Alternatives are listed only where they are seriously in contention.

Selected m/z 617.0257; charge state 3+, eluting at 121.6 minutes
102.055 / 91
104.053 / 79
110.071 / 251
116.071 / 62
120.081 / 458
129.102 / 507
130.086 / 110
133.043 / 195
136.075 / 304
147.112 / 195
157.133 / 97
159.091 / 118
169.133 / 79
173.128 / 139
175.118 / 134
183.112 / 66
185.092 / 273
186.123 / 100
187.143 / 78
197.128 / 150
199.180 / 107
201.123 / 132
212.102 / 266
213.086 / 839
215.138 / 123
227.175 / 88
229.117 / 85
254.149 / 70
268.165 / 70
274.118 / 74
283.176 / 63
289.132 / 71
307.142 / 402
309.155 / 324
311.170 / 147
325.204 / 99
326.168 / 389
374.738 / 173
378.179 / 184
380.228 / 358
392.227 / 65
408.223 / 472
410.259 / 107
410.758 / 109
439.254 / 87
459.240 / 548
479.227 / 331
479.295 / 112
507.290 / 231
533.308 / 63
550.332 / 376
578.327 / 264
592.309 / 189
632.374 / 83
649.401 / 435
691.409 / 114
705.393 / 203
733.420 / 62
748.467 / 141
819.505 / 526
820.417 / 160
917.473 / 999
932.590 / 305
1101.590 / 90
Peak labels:
y1 +K 147.112
y2 +C[Carbamidomethyl] 307.142
y3 +A 378.179
y4 +T 479.227
y5 +L 592.309
y6 +L 705.393
y7 +D 820.417
y8 +P 917.473
y8++ 459.240
y10 +AI 1101.590
b5 550.332
b6 +V 649.401
b6++ 325.204
b7 +V 748.467
b7++ 374.738
b8 +A 819.505
b8++ 410.259
b9 +I 932.590
y1-H2O 129.102
y1-NH3 130.086
y2-H2O 289.132
b5-NH3 533.308
b6-NH3 632.374
int. PD-CO 185.092
int. LT-CO 187.143
int. LT-H2O 197.128
int. LL-CO 199.180
int. DL-CO 201.123
int. PN 212.102
int. PD 213.086
int. LT 215.138
int. LL 227.175
int. DL 229.117
int. PPN 309.155
int. PNV 311.170
int. IPD 326.168
int. PPNV 408.223
int. IPDL 439.254
int. PPNVV 507.290
int. PPNVVA 578.327
C(cam) immonium 133.043
b8++ 13C 410.758
Ranking:
1. KLPPNVVAIPDLLTAC[Carbamidomethyl]K, 0.99
Calculated monoisotopic mass: 1848.0543 Da
Cleavages seen: 12 of 16
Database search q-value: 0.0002
From protein: Glycerol-3-phosphate dehydrogenase [NAD(+)] (Bm13970, A0A1I9G4K6)
Protein positions: 90-106
Species: Brugia malayi
Order not shown by the fragments: K1-N5

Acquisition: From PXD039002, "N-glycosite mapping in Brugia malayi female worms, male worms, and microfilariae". The sample originates from Brugia malayi. Experimental condition: material: microfilariae; time: microfilariae; treatment: PNGase F deglycosylation in 18O water; extract: total tryptic peptides (no enrichment). The proteins were cleaved with trypsin. Acquisition: HCD on Q Exactive.